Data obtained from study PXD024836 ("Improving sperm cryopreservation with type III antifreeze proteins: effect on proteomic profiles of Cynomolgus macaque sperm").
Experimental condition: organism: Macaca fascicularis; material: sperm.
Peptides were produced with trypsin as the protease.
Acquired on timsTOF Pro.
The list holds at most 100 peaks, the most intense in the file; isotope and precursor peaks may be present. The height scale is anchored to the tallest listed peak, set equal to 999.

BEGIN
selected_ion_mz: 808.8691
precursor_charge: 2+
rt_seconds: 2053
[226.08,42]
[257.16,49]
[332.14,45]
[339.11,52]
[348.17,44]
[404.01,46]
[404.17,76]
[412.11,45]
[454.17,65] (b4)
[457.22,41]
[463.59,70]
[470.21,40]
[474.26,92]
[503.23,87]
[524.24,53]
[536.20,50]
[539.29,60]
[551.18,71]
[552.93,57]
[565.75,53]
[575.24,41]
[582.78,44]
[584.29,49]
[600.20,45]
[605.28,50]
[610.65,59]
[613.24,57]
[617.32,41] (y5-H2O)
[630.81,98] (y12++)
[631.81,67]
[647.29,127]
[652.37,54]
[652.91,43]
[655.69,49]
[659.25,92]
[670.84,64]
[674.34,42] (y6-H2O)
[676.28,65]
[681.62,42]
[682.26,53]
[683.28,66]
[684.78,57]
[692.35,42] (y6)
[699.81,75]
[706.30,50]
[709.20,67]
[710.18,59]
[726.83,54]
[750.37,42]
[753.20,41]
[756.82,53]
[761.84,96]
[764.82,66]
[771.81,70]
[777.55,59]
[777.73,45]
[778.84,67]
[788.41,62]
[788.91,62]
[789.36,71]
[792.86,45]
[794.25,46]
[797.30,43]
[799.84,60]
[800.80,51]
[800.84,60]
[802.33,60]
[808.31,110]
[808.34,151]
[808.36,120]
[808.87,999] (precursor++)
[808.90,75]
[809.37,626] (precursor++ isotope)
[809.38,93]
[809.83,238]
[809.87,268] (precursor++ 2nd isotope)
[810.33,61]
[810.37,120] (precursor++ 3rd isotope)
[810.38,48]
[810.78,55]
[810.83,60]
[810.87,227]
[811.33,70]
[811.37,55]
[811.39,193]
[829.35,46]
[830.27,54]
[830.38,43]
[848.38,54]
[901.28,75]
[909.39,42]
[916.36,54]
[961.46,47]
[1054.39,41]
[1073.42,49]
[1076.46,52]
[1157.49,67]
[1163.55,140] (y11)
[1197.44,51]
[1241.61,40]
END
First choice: QD[-18.0106]MPPPGGYGPIDYK
Estimated confidence: doubtful